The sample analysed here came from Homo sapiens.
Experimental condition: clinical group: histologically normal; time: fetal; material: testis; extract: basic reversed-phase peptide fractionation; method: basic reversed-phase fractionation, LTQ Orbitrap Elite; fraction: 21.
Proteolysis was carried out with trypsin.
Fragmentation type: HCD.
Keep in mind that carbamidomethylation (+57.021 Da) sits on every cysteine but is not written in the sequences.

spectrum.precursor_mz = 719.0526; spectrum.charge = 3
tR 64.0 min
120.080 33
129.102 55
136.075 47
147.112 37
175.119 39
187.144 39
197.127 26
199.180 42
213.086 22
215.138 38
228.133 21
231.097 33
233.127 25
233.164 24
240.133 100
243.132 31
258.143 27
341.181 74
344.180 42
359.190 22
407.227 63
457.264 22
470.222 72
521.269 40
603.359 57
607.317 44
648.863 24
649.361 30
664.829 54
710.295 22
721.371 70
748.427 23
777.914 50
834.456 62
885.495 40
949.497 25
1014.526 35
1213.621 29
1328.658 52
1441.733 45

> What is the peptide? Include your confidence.
[Carbamyl]-TLTELILDAQEHVKNPYK
Probability correct: 99%

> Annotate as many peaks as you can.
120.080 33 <unknown>
129.102 55 <y1-18>
136.075 47 <imm. Y>
147.112 37 <y1>
175.119 39 <unknown>
187.144 39 <internal LT-28>
197.127 26 <internal LT-18>
199.180 42 <unknown>
213.086 22 <internal TE-18>
215.138 38 <internal LT>
228.133 21 <unknown>
231.097 33 <internal TE>
233.127 25 <unknown>
233.164 24 <unknown>
240.133 100 <b2-18>
243.132 31 <internal EL>
258.143 27 <b2>
341.181 74 <b3-18>
344.180 42 <internal LTE>
359.190 22 <b3>
407.227 63 <y3>
457.264 22 <internal LTEL>
470.222 72 <b4-18>
521.269 40 <y4>
603.359 57 <unknown>
607.317 44 <y10^2>
648.863 24 <unknown>
649.361 30 <y5>
664.829 54 <y11^2>
710.295 22 <unknown>
721.371 70 <y12^2>
748.427 23 <y6>
777.914 50 <y13^2>
834.456 62 <y14^2>
885.495 40 <y7>
949.497 25 <y16^2>
1014.526 35 <y8>
1213.621 29 <y10>
1328.658 52 <y11>
1441.733 45 <y12>

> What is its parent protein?
Nucleolar transcription factor 1 (UBTF, P17480), residues 84 to 101.

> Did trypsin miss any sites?
The sequence shows 1: after K14.

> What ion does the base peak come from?
m/z 240.133: b2-18, the first 2 residues (TL), charge 1+ after loss of water.